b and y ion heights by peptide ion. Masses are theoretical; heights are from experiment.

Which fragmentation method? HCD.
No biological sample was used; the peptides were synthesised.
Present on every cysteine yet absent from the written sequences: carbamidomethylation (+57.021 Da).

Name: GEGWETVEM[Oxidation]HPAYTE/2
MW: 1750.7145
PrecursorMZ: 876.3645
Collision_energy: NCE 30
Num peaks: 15
148.0604 32 y1
187.0713 47 b2
244.0928 20 b3
249.1081 65 y2
412.1714 20 y3
430.1721 18 b4
580.2613 100 y5
660.2624 39 b6
670.7824 17 b12++
717.3203 38 y6
759.3308 14 b7
864.3557 31 y7
993.3982 59 y8
1092.4667 76 y9
1172.4677 16 b10

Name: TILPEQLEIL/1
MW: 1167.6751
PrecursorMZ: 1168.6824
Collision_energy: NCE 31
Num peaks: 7
215.1390 60 b2
328.2231 44 b3
682.3770 100 b6
795.4611 58 b7
841.4666 96 y7
924.5037 47 b8
954.5506 40 y8

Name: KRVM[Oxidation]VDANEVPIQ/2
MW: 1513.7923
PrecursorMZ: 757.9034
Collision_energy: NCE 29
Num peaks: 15
147.0764 41 y1
260.1605 8 y2
357.2133 100 y3
456.2816 4 y4
465.7449 2 b8++
530.2662 15 b9++
579.8004 15 b10++
628.3268 12 b11++
630.3755 1 b5
684.8688 6 b12++
745.4025 5 b6
816.4396 1 b7
1059.5251 16 b9
1158.5936 56 b10
1368.7303 2 b12

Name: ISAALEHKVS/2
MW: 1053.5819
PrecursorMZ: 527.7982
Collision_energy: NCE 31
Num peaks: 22
106.0499 14 y1
201.1234 72 b2
205.1183 20 y2
272.1605 22 b3
300.1610 5 y5++
333.2133 26 y3
343.1976 35 b4
356.7030 11 y6++
392.2216 26 y7++
425.7427 21 b8++
427.7402 79 y8++
470.2722 44 y4
471.2562 100 y9++
475.2769 57 b9++
585.3243 2 b6
599.3148 35 y5
712.3988 39 y6
722.3832 7 b7
783.4359 33 y7
850.4781 21 b8
854.4730 53 y8
941.5051 48 y9

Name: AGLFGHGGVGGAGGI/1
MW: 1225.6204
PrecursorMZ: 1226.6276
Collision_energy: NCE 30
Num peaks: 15
431.2249 9 y6
583.2987 85 b6
640.3202 54 b7
644.3362 29 y9
697.3416 66 b8
781.3951 57 y10
796.4100 100 b9
838.4166 47 y11
853.4315 35 b10
910.4530 39 b11
981.4901 68 b12
985.4850 24 y12
1038.5116 26 b13
1095.5330 25 b14
1098.5691 10 y13